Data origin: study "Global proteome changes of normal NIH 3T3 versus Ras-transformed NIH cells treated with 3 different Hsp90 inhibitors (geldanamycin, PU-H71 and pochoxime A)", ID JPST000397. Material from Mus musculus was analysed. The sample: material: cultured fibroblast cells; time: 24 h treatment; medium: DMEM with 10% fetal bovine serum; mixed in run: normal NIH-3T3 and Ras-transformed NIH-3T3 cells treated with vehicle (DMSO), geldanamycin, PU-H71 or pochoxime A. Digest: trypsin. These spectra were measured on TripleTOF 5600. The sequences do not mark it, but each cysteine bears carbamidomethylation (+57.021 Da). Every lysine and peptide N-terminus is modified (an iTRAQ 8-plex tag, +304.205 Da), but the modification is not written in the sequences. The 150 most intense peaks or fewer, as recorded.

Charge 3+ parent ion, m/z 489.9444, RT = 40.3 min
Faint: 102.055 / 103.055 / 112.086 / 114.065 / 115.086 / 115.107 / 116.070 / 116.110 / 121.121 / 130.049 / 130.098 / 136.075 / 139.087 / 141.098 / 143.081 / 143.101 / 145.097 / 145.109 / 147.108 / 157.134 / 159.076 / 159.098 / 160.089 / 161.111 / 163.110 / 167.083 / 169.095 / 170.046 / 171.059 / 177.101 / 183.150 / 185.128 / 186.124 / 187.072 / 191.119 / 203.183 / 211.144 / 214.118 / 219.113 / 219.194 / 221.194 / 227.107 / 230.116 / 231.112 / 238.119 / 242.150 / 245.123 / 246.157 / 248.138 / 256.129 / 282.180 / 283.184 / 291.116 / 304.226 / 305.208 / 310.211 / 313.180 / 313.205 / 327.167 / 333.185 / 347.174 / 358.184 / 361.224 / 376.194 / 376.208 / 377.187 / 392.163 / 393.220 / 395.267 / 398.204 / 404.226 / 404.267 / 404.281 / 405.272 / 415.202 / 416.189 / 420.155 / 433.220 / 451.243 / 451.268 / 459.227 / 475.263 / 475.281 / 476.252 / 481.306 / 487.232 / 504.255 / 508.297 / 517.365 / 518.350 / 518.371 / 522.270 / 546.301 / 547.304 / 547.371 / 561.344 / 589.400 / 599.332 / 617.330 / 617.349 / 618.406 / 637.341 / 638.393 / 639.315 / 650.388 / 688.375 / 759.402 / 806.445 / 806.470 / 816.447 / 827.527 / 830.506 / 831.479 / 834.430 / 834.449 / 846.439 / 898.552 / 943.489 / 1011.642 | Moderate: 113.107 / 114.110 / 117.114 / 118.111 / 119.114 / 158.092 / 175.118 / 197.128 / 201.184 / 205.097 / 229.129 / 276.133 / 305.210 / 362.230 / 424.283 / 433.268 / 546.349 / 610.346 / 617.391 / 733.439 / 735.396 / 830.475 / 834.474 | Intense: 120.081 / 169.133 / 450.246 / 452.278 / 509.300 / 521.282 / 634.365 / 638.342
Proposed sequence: FGEPVLAGFAR
P(correct): 99%
PTMs: only the fixed ones
Molecular formula: C62[13C]7H106N17[15N]O17
Precursor mass error: -5.1 ppm
From protein: Phosphoribosylformylglycinamidine synthase (Pfas, Q5SUR0)
Residues: 396-406
Peak annotations: E immonium (102.055); R-NH3 immonium (112.086); tag reporter (113.107); tag reporter (114.110); tag reporter (115.107); tag reporter (116.110); tag reporter (117.114); tag reporter (118.111); tag reporter (119.114); tag reporter (121.121); int LA-CO (157.134); y1-NH3 (158.092); int GE-CO (159.076); int PV-CO (169.133); y1 (175.118); int GF-CO (177.101); int LA (185.128); int GE (187.072); int FA-CO (191.119); int PV (197.128); int GF (205.097); int FA (219.113); y2-NH3 (229.129); int LAG (242.150); y2 (246.157); int AGF (276.133); tag ion (305.210); int PVL (310.211); y3-NH3 (376.194); y3 (393.220); a1 (424.283); y4-NH3 (433.220); y4 (450.246); b1 (452.278); a2 (481.306); y5-NH3 (504.255); b2 (509.300); y5 (521.282); a3 (610.346); y6-NH3 (617.349); y6 (634.365); b3 (638.342); y7 (733.439); b4 (735.396); a5 (806.470); b5-H2O (816.447); y8 (830.475); y8 M+1 (831.479); b5 (834.474)